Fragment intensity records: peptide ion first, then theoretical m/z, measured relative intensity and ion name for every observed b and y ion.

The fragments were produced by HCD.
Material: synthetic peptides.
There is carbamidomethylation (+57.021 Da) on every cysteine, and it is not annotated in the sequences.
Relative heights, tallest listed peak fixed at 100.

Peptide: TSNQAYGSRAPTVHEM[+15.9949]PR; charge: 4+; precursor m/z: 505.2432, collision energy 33
175.119;16 <y1>
189.087;19 <b2>
272.172;12 <y2>
343.158;16 <y5²⁺>
392.692;4 <y6²⁺>
419.207;4 <y3>
431.188;3 <b4>
451.895;10 <y12³⁺>
490.908;4 <b14³⁺>
491.742;4 <y8²⁺>
506.249;100 <y13³⁺>
529.928;17 <y14³⁺>
548.250;15 <y4>
567.270;23 <b11²⁺>
572.614;10 <y15³⁺>
610.629;6 <y16³⁺>
617.794;3 <b12²⁺>
639.639;4 <y17³⁺>
648.828;5 <y11²⁺>
677.338;23 <y12²⁺>
685.309;10 <y5>
758.870;38 <y13²⁺>
794.388;27 <y14²⁺>

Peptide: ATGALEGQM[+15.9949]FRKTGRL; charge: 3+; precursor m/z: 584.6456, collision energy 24
132.102;1 <y1>
173.092;54 <b2>
230.114;20 <b3>
287.687;1 <y5²⁺>
301.151;43 <b4>
345.224;1 <y3>
365.738;2 <y6²⁺>
414.235;16 <b5>
439.272;3 <y7²⁺>
446.272;1 <y4>
512.790;5 <y8²⁺>
543.277;8 <b6>
576.819;8 <y9²⁺>
589.785;1 <b11²⁺>
600.299;1 <b7>
605.330;77 <y10²⁺>
653.832;1 <b12²⁺>
669.851;84 <y11²⁺>
704.356;1 <b13²⁺>
726.393;65 <y12²⁺>
728.357;1 <b8>
761.912;14 <y13²⁺>
790.422;100 <y14²⁺>
840.946;4 <y15²⁺>

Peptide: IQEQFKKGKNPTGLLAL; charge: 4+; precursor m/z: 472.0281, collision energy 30
132.102;93 <y1>
203.139;29 <y2>
242.150;29 <b2>
371.193;8 <b3>
401.228;1 <b10³⁺>
467.261;1 <b12³⁺>
480.269;2 <b8²⁺>
486.268;4 <b13³⁺>
499.251;3 <b4>
523.963;29 <b14³⁺>
544.317;1 <b9²⁺>
561.658;5 <b15³⁺>
585.337;2 <b16³⁺>
601.338;2 <b10²⁺>
646.320;3 <b5>
700.388;9 <b12²⁺>
728.899;26 <b13²⁺>
785.441;100 <b14²⁺>
822.478;2 <y15²⁺>
841.983;31 <b15²⁺>
959.531;1 <b8>
1201.669;2 <b10>
1399.769;1 <b12>

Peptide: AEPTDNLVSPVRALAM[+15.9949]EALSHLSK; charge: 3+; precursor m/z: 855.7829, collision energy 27
147.113;5 <y1>
201.087;29 <b2>
640.336;12 <b12²⁺>
755.441;12 <y7>
819.953;22 <y15²⁺>
863.469;100 <y16²⁺>
913.004;92 <y17²⁺>
969.546;19 <y18²⁺>
1026.567;23 <y19²⁺>
1084.081;21 <y20²⁺>
1134.604;19 <y21²⁺>
1183.131;72 <y22²⁺>

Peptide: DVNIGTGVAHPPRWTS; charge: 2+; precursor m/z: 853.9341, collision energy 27
215.103;6 <b2>
329.146;28 <b3>
442.230;6 <b4>
499.251;3 <b5>
554.288;2 <y10²⁺>
600.299;3 <b6>
604.812;3 <y11²⁺>
633.323;12 <y12²⁺>
646.331;7 <y5>
657.320;3 <b7>
657.849;4 <b13²⁺>
689.865;13 <y13²⁺>
743.383;100 <y6>
746.886;17 <y14²⁺>
750.889;5 <b14²⁺>
756.389;7 <b8>
796.421;10 <y15²⁺>
801.413;10 <b15²⁺>
827.426;8 <b9>
880.442;17 <y7>
951.480;14 <y8>
964.485;39 <b10>
1061.537;2 <b11>
1107.569;8 <y10>
1208.617;5 <y11>
1265.639;18 <y12>
1378.723;2 <y13>

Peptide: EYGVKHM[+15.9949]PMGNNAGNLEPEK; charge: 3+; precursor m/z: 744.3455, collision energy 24
147.113;11 <y1>
373.208;100 <y3>
431.200;16 <b7²⁺>
449.203;9 <b4>
502.251;10 <y4>
545.246;15 <b9²⁺>
630.779;25 <b11²⁺>
685.822;69 <y13²⁺>
687.800;13 <b12²⁺>
759.340;15 <y14²⁺>
786.399;50 <y7>
808.851;8 <b15²⁺>
827.869;14 <y15²⁺>
857.436;29 <y8>
861.392;29 <b7>
865.393;10 <b16²⁺>
891.917;24 <y16²⁺>
929.914;50 <b17²⁺>
969.962;38 <y18²⁺>
971.479;16 <y9>
1042.962;12 <b19²⁺>
1085.522;6 <y10>
1142.544;43 <y11>
1370.637;11 <y13>

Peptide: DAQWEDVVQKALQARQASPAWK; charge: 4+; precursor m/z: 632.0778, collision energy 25
147.113;3 <y1>
187.071;20 <b2>
315.130;15 <b3>
485.612;1 <y13³⁺>
501.209;3 <b4>
528.299;2 <y14³⁺>
561.321;3 <y15³⁺>
571.807;2 <y10²⁺>
594.344;5 <y16³⁺>
632.687;40 <y17³⁺>
663.867;3 <y12²⁺>
675.701;43 <y18³⁺>
737.727;100 <y19³⁺>
780.413;29 <y20³⁺>
948.526;2 <y17²⁺>

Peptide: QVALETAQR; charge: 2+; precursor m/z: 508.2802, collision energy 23
175.119;7 <y1>
228.134;30 <b2>
299.171;12 <b3>
303.178;6 <y2>
359.198;13 <y6²⁺>
374.215;14 <y3>
394.717;11 <y7²⁺>
412.255;4 <b4>
475.262;57 <y4>
541.298;2 <b5>
604.305;84 <y5>
717.389;30 <y6>
788.426;100 <y7>
887.495;4 <y8>

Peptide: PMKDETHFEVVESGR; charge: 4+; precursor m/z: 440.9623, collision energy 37
175.119;50 <y1>
229.101;13 <b2>
232.140;20 <y2>
319.172;91 <y3>
372.499;4 <b9³⁺>
420.189;30 <b7²⁺>
448.215;100 <y4>
493.724;22 <b8²⁺>
547.283;19 <y5>
558.245;54 <b9²⁺>
607.779;8 <b10²⁺>
646.352;4 <y6>
839.372;5 <b7>
986.440;11 <b8>

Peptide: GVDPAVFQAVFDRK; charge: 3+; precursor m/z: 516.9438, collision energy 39
147.113;62 <y1>
157.097;82 <b2>
272.124;25 <b3>
303.214;41 <y2>
418.241;17 <y3>
505.775;12 <y8²⁺>
555.309;9 <y9²⁺>
565.309;54 <y4>
639.354;10 <y11²⁺>
664.378;39 <y5>
735.415;80 <y6>
863.473;56 <y7>
1010.542;100 <y8>
1109.610;20 <y9>
1180.647;12 <y10>

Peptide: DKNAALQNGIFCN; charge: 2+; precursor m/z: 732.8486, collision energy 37
133.061;44 <y1>
244.129;18 <b2>
293.091;100 <y2>
358.172;15 <b3>
429.209;21 <b4>
440.160;22 <y3>
456.730;8 <b9²⁺>
500.246;22 <b5>
613.330;23 <b6>
675.335;5 <y12²⁺>
741.389;11 <b7>
855.432;5 <b8>
912.453;15 <b9>
1025.537;4 <b10>

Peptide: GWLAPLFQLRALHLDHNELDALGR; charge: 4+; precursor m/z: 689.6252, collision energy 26
175.119;2 <y1>
244.108;58 <b2>
357.192;30 <b3>
416.262;3 <y4>
428.229;9 <b4>
512.762;3 <y9²⁺>
531.289;1 <y5>
626.818;1 <y11²⁺>
644.373;2 <y6>
695.347;1 <y12²⁺>
706.712;2 <y18³⁺>
742.404;1 <b19³⁺>
744.406;2 <y19³⁺>
751.889;1 <y13²⁺>
773.415;2 <y7>
776.757;100 <y20³⁺>
800.436;64 <y21³⁺>
838.131;52 <y22³⁺>
887.458;3 <y8>
913.493;3 <b8>
935.018;2 <b16²⁺>
1024.517;2 <y9>